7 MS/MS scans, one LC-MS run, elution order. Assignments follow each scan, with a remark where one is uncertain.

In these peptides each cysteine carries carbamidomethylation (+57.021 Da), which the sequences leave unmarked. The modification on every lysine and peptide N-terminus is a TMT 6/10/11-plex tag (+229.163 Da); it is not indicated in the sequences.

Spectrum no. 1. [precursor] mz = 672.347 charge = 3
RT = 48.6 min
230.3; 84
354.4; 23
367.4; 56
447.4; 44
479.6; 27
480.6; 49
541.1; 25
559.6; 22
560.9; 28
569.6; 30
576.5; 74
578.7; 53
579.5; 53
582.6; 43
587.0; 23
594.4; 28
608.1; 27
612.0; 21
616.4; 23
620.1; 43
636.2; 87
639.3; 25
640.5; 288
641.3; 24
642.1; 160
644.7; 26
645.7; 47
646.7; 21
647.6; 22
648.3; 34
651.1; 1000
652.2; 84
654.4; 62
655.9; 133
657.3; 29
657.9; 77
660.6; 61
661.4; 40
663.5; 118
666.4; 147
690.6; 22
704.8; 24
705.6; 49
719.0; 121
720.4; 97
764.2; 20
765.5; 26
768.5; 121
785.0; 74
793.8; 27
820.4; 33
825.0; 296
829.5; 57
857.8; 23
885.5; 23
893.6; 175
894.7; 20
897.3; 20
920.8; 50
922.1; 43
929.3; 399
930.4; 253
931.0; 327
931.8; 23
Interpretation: HLVGVCYTEEEAK plus a sodium ion in place of a proton (+21.982 Da), site not determined (very likely, 90%)
Peak labels:
230.3; 84 <?>
354.4; 23 <?>
367.4; 56 <b(1)>
447.4; 44 <y(2)>
479.6; 27 <?>
480.6; 49 <b(2)>
541.1; 25 <?>
559.6; 22 <?>
560.9; 28 <y(7)^2+>
569.6; 30 <?>
576.5; 74 <y(3)>
578.7; 53 <?>
579.5; 53 <b(3)>
582.6; 43 <?>
587.0; 23 <?>
594.4; 28 <?>
608.1; 27 <?>
612.0; 21 <?>
616.4; 23 <?>
620.1; 43 <?>
636.2; 87 <?>
639.3; 25 <?>
640.5; 288 <?>
641.3; 24 <?>
642.1; 160 <?>
644.7; 26 <?>
645.7; 47 <?>
646.7; 21 <?>
647.6; 22 <?>
648.3; 34 <?>
651.1; 1000 <?>
652.2; 84 <?>
654.4; 62 <?>
655.9; 133 <b(9)^2+>
657.3; 29 <?>
657.9; 77 <?>
660.6; 61 <?>
661.4; 40 <?>
663.5; 118 <?>
666.4; 147 <?>
690.6; 22 <y(9)^2+>
704.8; 24 <?>
705.6; 49 <y(4)>
719.0; 121 <y(10)^2+>
720.4; 97 <b(10)^2+>
764.2; 20 <?>
765.5; 26 <?>
768.5; 121 <y(11)^2+>
785.0; 74 <?>
793.8; 27 <?>
820.4; 33 <?>
825.0; 296 <y(12)^2+>
829.5; 57 <?>
857.8; 23 <?>
885.5; 23 <?>
893.6; 175 <?>
894.7; 20 <?>
897.3; 20 <?>
920.8; 50 <?>
922.1; 43 <?>
929.3; 399 <?>
930.4; 253 <?>
931.0; 327 <?>
931.8; 23 <?>

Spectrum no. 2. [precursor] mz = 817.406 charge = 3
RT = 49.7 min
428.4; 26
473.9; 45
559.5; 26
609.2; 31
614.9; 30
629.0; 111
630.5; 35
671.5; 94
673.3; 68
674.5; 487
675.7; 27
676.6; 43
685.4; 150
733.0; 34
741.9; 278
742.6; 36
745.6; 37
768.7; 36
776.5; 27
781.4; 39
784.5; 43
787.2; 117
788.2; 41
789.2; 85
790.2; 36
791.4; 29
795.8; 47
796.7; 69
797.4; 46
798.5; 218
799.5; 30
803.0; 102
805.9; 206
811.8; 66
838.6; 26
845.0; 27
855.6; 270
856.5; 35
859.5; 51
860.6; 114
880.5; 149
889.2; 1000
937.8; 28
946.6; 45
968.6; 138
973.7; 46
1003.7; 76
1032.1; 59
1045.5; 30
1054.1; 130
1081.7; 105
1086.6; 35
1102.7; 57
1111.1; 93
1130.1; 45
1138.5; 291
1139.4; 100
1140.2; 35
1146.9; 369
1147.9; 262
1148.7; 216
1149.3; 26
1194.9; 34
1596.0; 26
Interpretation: no confident match

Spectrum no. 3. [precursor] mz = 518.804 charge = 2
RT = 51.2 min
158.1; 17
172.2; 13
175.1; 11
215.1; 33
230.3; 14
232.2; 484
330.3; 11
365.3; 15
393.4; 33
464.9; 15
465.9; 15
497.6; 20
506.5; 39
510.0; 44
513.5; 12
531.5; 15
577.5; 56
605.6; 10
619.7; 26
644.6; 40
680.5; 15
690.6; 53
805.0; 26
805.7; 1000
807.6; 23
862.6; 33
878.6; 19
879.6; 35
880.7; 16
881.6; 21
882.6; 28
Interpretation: YLALN[+0.9840]GR (near certain, 99%)
Modified residues: deamidation on N5
Cleavages seen: 6 of 6
Peak labels:
158.1; 17 <?>
172.2; 13 <?>
175.1; 11 <?>
215.1; 33 <?>
230.3; 14 <?>
232.2; 484 <y(2)>
330.3; 11 <?>
365.3; 15 <?>
393.4; 33 <b(1)>
464.9; 15 <?>
465.9; 15 <?>
497.6; 20 <?>
506.5; 39 <b(2)>
510.0; 44 <parent-18^2+>
513.5; 12 <?>
531.5; 15 <?>
577.5; 56 <b(3)>
605.6; 10 <?>
619.7; 26 <?>
644.6; 40 <y(6)>
680.5; 15 <?>
690.6; 53 <b(4)>
805.0; 26 <?>
805.7; 1000 <b(5)>
807.6; 23 <?>
862.6; 33 <b(6)>
878.6; 19 <?>
879.6; 35 <?>
880.7; 16 <?>
881.6; 21 <?>
882.6; 28 <?>

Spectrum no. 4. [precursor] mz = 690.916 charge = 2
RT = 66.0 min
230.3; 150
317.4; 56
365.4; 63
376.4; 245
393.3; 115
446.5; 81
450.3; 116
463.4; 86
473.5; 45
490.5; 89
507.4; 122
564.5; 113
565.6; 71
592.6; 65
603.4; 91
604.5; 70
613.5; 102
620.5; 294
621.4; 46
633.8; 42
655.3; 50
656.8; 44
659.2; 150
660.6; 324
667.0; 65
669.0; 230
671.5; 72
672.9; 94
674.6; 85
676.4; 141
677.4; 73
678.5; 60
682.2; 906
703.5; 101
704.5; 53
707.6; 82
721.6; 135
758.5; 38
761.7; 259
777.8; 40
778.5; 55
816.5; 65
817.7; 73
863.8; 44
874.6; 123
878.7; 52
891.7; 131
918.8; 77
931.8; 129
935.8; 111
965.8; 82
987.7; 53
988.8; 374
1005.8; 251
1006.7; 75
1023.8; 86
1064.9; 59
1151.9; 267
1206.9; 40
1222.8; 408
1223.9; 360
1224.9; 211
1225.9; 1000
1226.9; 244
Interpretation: YGGLTGLNK (near certain, 99%)
Modified residues: only the fixed ones
Cleavages seen: 8 of 8
Peak labels:
230.3; 150 <?>
317.4; 56 <?>
365.4; 63 <a(1)>
376.4; 245 <y(1)>
393.3; 115 <b(1)>
446.5; 81 <?>
450.3; 116 <b(2)>
463.4; 86 <?>
473.5; 45 <y(2)-17>
490.5; 89 <y(2)>
507.4; 122 <b(3)>
564.5; 113 <?>
565.6; 71 <?>
592.6; 65 <a(4)>
603.4; 91 <?>
604.5; 70 <?>
613.5; 102 <?>
620.5; 294 <b(4)>
621.4; 46 <b(4) 13C>
633.8; 42 <?>
655.3; 50 <?>
656.8; 44 <?>
659.2; 150 <?>
660.6; 324 <y(4)>
667.0; 65 <?>
669.0; 230 <?>
671.5; 72 <?>
672.9; 94 <?>
674.6; 85 <?>
676.4; 141 <?>
677.4; 73 <?>
678.5; 60 <?>
682.2; 906 <parent-18^2+>
703.5; 101 <b(5)-18>
704.5; 53 <b(5)-18 13C>
707.6; 82 <?>
721.6; 135 <b(5)>
758.5; 38 <?>
761.7; 259 <y(5)>
777.8; 40 <?>
778.5; 55 <b(6)>
816.5; 65 <?>
817.7; 73 <?>
863.8; 44 <?>
874.6; 123 <?>
878.7; 52 <?>
891.7; 131 <b(7)>
918.8; 77 <?>
931.8; 129 <y(7)>
935.8; 111 <?>
965.8; 82 <?>
987.7; 53 <b(8)-18>
988.8; 374 <y(8)>
1005.8; 251 <b(8)>
1006.7; 75 <b(8) 13C>
1023.8; 86 <?>
1064.9; 59 <?>
1151.9; 267 <?>
1206.9; 40 <?>
1222.8; 408 <?>
1223.9; 360 <?>
1224.9; 211 <?>
1225.9; 1000 <?>
1226.9; 244 <?>

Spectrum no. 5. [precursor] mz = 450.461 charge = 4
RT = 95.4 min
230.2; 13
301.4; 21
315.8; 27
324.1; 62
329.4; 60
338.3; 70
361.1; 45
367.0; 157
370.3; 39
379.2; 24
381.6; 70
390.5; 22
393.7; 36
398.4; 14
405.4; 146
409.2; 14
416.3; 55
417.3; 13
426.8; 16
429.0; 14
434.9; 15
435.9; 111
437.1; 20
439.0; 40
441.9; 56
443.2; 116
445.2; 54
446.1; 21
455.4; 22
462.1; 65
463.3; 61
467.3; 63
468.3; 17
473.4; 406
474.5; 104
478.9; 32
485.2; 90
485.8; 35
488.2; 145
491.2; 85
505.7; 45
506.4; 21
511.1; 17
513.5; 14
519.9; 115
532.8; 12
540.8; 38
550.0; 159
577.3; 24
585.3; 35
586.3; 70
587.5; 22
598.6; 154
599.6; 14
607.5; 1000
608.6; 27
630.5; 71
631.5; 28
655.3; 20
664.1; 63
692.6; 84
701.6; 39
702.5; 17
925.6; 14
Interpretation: VSGLDEGLMYEYR + a calcium ion in place of two protons (+37.947 Da) (site open) (very likely, 90%)
Peak labels:
230.2; 13 <?>
301.4; 21 <a(1)>
315.8; 27 <?>
324.1; 62 <?>
329.4; 60 <b(1)>
338.3; 70 <y(2)>
361.1; 45 <?>
367.0; 157 <?>
370.3; 39 <?>
379.2; 24 <?>
381.6; 70 <?>
390.5; 22 <?>
393.7; 36 <?>
398.4; 14 <?>
405.4; 146 <?>
409.2; 14 <?>
416.3; 55 <b(2)>
417.3; 13 <b(2) 13C>
426.8; 16 <?>
429.0; 14 <?>
434.9; 15 <?>
435.9; 111 <?>
437.1; 20 <?>
439.0; 40 <?>
441.9; 56 <?>
443.2; 116 <?>
445.2; 54 <?>
446.1; 21 <?>
455.4; 22 <b(3)-18>
462.1; 65 <?>
463.3; 61 <?>
467.3; 63 <y(3)>
468.3; 17 <y(3) 13C>
473.4; 406 <b(3)>
474.5; 104 <b(3) 13C>
478.9; 32 <?>
485.2; 90 <?>
485.8; 35 <?>
488.2; 145 <?>
491.2; 85 <?>
505.7; 45 <?>
506.4; 21 <?>
511.1; 17 <?>
513.5; 14 <?>
519.9; 115 <b(8)^2+>
532.8; 12 <?>
540.8; 38 <?>
550.0; 159 <y(8)^2+>
577.3; 24 <?>
585.3; 35 <?>
586.3; 70 <?>
587.5; 22 <?>
598.6; 154 <?>
599.6; 14 <?>
607.5; 1000 <y(9)^2+>
608.6; 27 <?>
630.5; 71 <y(4)>
631.5; 28 <y(4) 13C>
655.3; 20 <?>
664.1; 63 <y(10)^2+>
692.6; 84 <y(11)^2+>
701.6; 39 <b(5)>
702.5; 17 <b(5) 13C>
925.6; 14 <?>

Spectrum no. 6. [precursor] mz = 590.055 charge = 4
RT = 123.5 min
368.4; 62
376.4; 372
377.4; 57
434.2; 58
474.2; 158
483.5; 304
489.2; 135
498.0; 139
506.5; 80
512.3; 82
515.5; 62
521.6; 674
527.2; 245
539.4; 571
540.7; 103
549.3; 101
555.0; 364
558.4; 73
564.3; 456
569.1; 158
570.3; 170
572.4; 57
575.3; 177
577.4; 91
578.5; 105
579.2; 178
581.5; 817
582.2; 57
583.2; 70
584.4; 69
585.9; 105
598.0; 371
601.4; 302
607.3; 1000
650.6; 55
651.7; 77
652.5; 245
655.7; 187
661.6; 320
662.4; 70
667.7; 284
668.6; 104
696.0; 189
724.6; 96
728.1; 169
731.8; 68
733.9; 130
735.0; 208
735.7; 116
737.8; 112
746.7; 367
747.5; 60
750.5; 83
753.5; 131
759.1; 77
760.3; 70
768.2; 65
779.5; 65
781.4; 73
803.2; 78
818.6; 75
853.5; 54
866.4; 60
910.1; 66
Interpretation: ATSYTITSLIENQEYK and a calcium ion in place of two protons (+37.947 Da), position not fixed by the fragments (very likely, 90%)
Peak labels:
368.4; 62 <?>
376.4; 372 <y(1)>
377.4; 57 <y(1) 13C>
434.2; 58 <?>
474.2; 158 <?>
483.5; 304 <?>
489.2; 135 <b(3)>
498.0; 139 <?>
506.5; 80 <?>
512.3; 82 <?>
515.5; 62 <?>
521.6; 674 <?>
527.2; 245 <?>
539.4; 571 <y(2)>
540.7; 103 <?>
549.3; 101 <?>
555.0; 364 <?>
558.4; 73 <?>
564.3; 456 <?>
569.1; 158 <?>
570.3; 170 <?>
572.4; 57 <?>
575.3; 177 <?>
577.4; 91 <?>
578.5; 105 <?>
579.2; 178 <?>
581.5; 817 <?>
582.2; 57 <?>
583.2; 70 <?>
584.4; 69 <b(9)^2+>
585.9; 105 <parent-18^4+>
598.0; 371 <?>
601.4; 302 <?>
607.3; 1000 <?>
650.6; 55 <?>
651.7; 77 <?>
652.5; 245 <b(4) or y(8)^2+>
655.7; 187 <?>
661.6; 320 <?>
662.4; 70 <?>
667.7; 284 <?>
668.6; 104 <?>
696.0; 189 <y(9)^2+>
724.6; 96 <b(11)^2+>
728.1; 169 <?>
731.8; 68 <?>
733.9; 130 <?>
735.0; 208 <?>
735.7; 116 <?>
737.8; 112 <?>
746.7; 367 <y(10)^2+>
747.5; 60 <?>
750.5; 83 <?>
753.5; 131 <b(5)>
759.1; 77 <?>
760.3; 70 <?>
768.2; 65 <?>
779.5; 65 <y(4)-17>
781.4; 73 <?>
803.2; 78 <y(11)^2+>
818.6; 75 <?>
853.5; 54 <y(12)^2+>
866.4; 60 <?>
910.1; 66 <b(14)^2+>

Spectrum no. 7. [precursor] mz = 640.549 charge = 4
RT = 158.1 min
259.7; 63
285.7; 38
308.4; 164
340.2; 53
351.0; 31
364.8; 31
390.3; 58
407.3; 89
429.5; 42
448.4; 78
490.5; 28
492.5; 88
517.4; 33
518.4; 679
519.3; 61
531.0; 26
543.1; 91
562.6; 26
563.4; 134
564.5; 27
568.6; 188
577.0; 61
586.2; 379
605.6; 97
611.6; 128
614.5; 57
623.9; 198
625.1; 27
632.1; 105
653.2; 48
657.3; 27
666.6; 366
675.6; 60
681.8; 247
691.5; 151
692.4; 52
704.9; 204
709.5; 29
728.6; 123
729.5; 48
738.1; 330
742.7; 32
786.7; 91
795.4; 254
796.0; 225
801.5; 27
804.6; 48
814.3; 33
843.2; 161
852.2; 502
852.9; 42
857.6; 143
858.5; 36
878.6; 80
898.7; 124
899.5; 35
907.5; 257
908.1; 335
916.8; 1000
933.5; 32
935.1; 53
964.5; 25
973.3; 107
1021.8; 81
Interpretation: CQPLELDGLGFEELQDLCR plus a calcium ion in place of two protons (+37.947 Da), site not determined (very likely, 90%)
Peak labels:
259.7; 63 <?>
285.7; 38 <?>
308.4; 164 <b(3)^2+>
340.2; 53 <?>
351.0; 31 <?>
364.8; 31 <?>
390.3; 58 <b(1)>
407.3; 89 <?>
429.5; 42 <?>
448.4; 78 <y(3)>
490.5; 28 <a(2)>
492.5; 88 <?>
517.4; 33 <?>
518.4; 679 <b(2)>
519.3; 61 <b(2) 13C>
531.0; 26 <?>
543.1; 91 <?>
562.6; 26 <?>
563.4; 134 <y(4)>
564.5; 27 <y(4) 13C>
568.6; 188 <?>
577.0; 61 <?>
586.2; 379 <?>
605.6; 97 <?>
611.6; 128 <?>
614.5; 57 <?>
623.9; 198 <?>
625.1; 27 <?>
632.1; 105 <?>
653.2; 48 <?>
657.3; 27 <?>
666.6; 366 <?>
675.6; 60 <?>
681.8; 247 <?>
691.5; 151 <y(5)>
692.4; 52 <y(5) 13C>
704.9; 204 <?>
709.5; 29 <y(11)^2+>
728.6; 123 <b(4)>
729.5; 48 <b(4) 13C>
738.1; 330 <y(12)^2+>
742.7; 32 <?>
786.7; 91 <?>
795.4; 254 <y(13)^2+>
796.0; 225 <?>
801.5; 27 <?>
804.6; 48 <y(6)>
814.3; 33 <?>
843.2; 161 <y(14)-18^2+>
852.2; 502 <y(14)^2+>
852.9; 42 <?>
857.6; 143 <b(5)>
858.5; 36 <b(5) 13C>
878.6; 80 <b(13)^2+>
898.7; 124 <?>
899.5; 35 <?>
907.5; 257 <?>
908.1; 335 <?>
916.8; 1000 <y(15)^2+>
933.5; 32 <y(7)>
935.1; 53 <b(14)^2+>
964.5; 25 <?>
973.3; 107 <y(16)^2+>
1021.8; 81 <y(17)^2+>

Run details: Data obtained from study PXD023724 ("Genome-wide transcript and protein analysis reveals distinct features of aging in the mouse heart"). The origin of the sample is Mus musculus. Conditions of this sample: strain: Diversity Outbred; material: heart; mixed in run: 10 mice of ages 6, 12 and 18 months, both sexes. Digested with trypsin. The peptide ions were fragmented by CID; the mass spectrometer was Orbitrap Fusion. Fragment m/z values are accurate only to about 0.5.